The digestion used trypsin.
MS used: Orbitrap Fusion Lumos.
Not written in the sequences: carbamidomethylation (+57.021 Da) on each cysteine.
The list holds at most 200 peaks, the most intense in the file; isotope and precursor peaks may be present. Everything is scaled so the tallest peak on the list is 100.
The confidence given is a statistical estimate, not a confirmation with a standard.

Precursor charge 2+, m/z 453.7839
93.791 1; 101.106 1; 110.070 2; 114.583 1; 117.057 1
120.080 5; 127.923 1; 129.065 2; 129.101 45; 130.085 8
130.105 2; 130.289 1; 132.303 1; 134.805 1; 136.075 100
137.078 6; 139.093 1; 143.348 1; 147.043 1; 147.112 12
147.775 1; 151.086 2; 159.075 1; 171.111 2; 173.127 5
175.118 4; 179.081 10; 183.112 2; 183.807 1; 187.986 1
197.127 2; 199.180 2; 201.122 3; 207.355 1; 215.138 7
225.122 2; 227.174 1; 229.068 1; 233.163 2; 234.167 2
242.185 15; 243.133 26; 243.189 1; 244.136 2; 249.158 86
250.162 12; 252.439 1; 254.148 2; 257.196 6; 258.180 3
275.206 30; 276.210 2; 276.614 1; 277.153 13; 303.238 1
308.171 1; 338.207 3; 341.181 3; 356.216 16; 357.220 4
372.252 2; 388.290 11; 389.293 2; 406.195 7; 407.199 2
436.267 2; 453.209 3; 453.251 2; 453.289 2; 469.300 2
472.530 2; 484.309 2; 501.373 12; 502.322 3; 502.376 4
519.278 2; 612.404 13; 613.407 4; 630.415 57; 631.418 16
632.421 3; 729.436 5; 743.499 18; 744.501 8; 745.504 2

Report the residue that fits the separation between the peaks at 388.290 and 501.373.
Taking the difference yields 113.083, in agreement with leucine or isoleucine (L/I), residue mass 113.084.

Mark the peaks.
{"147.112": "y1", "275.206": "y2", "388.290": "y3", "501.373": "y4", "630.415": "y5", "743.499": "y6", "372.252": "y6(2+)", "277.153": "b2", "406.195": "b3", "519.278": "b4", "129.101": "y1-H2O", "130.085": "y1-NH3", "257.196": "y2-H2O", "258.180": "y2-NH3", "612.404": "y5-H2O", "249.158": "a2", "199.180": "internal LI-CO", "215.138": "internal IE-CO", "225.122": "internal IE-H2O", "227.174": "internal LI", "242.185": "internal IK", "243.133": "internal IE", "338.207": "internal IEL-H2O", "356.216": "internal IEL", "469.300": "internal IELI", "484.309": "internal ELIK", "101.106": "imm K", "136.075": "imm Y", "130.105": "y1-H2O isotope", "137.078": "imm Y isotope", "243.189": "internal IK isotope", "244.136": "internal IE isotope", "250.162": "a2 isotope", "276.210": "y2 isotope", "357.220": "internal IEL isotope", "389.293": "y3 isotope", "407.199": "b3 isotope", "502.376": "y4 isotope", "613.407": "y5-H2O isotope", "631.418": "y5 isotope", "632.421": "y5 2nd isotope", "744.501": "y6 isotope", "745.504": "y6 2nd isotope"}

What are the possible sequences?
YIELIKK
ID confidence: firm
Close rivals: none

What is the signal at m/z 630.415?
m/z 630.415 is labelled y5, which refers to the last 5 residues (ELIKK), charge 1+.

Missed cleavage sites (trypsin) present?
It contains 1, located after K6.

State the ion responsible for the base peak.
You are looking at imm Y at m/z 136.075, which corresponds to the immonium ion of tyrosine.

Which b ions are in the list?
b2, b3 and b4.